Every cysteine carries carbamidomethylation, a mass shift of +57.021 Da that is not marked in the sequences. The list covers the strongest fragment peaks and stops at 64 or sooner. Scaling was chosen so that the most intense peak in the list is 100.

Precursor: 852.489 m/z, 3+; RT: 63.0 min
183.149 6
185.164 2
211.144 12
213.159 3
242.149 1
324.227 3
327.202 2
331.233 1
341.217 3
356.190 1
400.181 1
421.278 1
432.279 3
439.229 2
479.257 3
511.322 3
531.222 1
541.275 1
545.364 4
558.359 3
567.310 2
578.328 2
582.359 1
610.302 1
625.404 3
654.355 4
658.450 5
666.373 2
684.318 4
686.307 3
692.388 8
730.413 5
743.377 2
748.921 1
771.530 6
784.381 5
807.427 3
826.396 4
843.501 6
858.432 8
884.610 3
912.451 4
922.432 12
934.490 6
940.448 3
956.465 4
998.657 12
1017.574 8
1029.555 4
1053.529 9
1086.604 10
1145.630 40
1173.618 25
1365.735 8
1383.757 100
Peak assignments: y3 (331.23); y4 (432.28); y5 (545.36); y6 (658.45); y7 (771.53); y8 (884.61); y9 (998.66); b2 (213.16); a2 (185.16)
Top candidate: IVLQNSAFSGNANLQNLLILTAIK
Match confidence: 0.90
Close rivals: n/a
Mods: none
Calculated monoisotopic mass: 2554.4483 Da
Intensity explained: 10%
Backbone bonds with an ion: 8 of 23
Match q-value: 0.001
Protein match: Clathrin heavy chain (PPAR00522_LOCUS12783, A0A7S0V4E8)
Residues: 1017-1040
Measured neutral mass: 2554.445 Da
Stretches of unproven order: I1-V2, L3-Q15, A22-K24

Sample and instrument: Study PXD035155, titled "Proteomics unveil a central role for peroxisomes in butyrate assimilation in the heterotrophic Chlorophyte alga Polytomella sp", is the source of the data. Sample: Polytomella sp. SAG 198.80. Sample details: strain: SAG 198.80; material: cells; medium: HBP medium with butyrate (1 gC/L); time: exponential growth phase. The protease here was trypsin. Analysis was carried out on Q Exactive HF.